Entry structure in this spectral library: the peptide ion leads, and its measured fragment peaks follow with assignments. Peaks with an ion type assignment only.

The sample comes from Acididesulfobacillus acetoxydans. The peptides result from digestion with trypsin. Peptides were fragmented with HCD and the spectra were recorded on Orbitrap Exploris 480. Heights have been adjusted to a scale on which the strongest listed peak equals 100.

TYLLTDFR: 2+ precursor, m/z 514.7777
(120.081, 7) F immonium; (136.077, 11) Y immonium; (175.120, 19) y1; (197.130, 12) LT-H2O internal; (215.140, 22) LT internal; (237.125, 100) a2;
(265.120, 41) b2; (322.189, 44) y2; (378.204, 7) b3; (437.216, 5) y3; (538.268, 23) y4; (651.351, 44) y5;
(764.436, 69) y6; (927.500, 5) y7
P(correct): 99%

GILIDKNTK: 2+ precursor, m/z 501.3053
(129.103, 12) y1-H2O; (130.087, 6) y1-NH3; (143.119, 100) a2; (147.114, 9) y1; (171.114, 43) b2; (199.182, 26) IL-CO internal;
(227.177, 7) IL internal; (230.151, 2) y2-H2O; (244.132, 7) DK internal; (248.163, 4) y2; (284.198, 24) b3; (342.206, 3) LID internal;
(344.195, 2) y3-H2O; (358.173, 2) DKN internal; (359.712, 11) y6 2+; (362.207, 13) y3; (416.253, 56) y7 2+; (459.223, 2) DKNT internal;
(471.260, 4) IDKN internal; (472.792, 2) y8 2+; (473.290, 2) y8 2+ isotope; (490.301, 25) y4; (492.796, 3) p-NH3 2+; (588.306, 6) y5-NH3;
(605.328, 69) y5; (700.405, 8) y6-H2O; (701.391, 6) y6-NH3; (718.413, 87) y6; (754.454, 2) b7; (813.487, 4) y7-H2O;
(814.476, 6) y7-NH3; (831.498, 74) y7; (855.504, 2) b8
P(correct): 99%

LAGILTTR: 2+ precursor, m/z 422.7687
(143.119, 10) GI-CO internal; (157.135, 38) a2; (158.094, 2) y1-NH3; (171.114, 2) GI internal; (175.120, 8) y1; (185.130, 26) b2;
(242.152, 20) b3; (259.142, 2) y2-NH3; (276.169, 3) y2; (327.241, 8) a4; (355.235, 2) b4; (360.190, 3) y3-NH3;
(377.218, 13) y3; (472.290, 2) y4-H2O; (473.275, 3) y4-NH3; (490.301, 46) y4; (603.388, 8) y5; (642.398, 1) y6-H2O;
(660.408, 100) y6; (714.412, 1) y7-NH3; (731.446, 57) y7
P(correct): 99%